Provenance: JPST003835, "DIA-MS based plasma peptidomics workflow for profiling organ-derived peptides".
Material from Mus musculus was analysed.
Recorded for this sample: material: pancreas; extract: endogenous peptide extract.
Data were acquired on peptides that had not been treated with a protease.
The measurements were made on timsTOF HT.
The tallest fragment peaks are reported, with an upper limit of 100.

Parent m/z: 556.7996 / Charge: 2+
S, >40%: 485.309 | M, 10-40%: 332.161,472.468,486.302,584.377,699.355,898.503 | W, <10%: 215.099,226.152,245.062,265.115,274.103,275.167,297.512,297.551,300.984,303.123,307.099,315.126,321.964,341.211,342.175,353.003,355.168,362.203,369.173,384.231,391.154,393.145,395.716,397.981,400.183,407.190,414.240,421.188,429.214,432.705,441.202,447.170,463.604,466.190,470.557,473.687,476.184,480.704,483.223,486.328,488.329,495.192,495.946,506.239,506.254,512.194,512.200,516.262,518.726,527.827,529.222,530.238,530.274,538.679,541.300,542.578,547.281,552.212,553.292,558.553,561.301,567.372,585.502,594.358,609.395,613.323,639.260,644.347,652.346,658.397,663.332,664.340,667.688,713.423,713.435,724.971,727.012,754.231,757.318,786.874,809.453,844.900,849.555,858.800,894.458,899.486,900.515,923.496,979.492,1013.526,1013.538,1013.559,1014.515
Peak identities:
275.17 y2
485.31 y4
584.38 y5
713.42 y6
414.24 y7 2+
898.50 y8
1013.53 y9
215.10 b2
400.18 b4
529.22 b5
809.45 y7-H2O
512.20 b5-NH3
Proposed sequence: VDANEVPIQK
Chance of being right: 0.99
Competing matches: -
Calculated monoisotopic mass: 1111.5873 Da; Mass error: -2.4 ppm; Share of listed intensity explained: 29%; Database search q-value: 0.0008; Protein match: Glycine amidinotransferase, mitochondrial (Gatm, Q9D964); Species: Mus musculus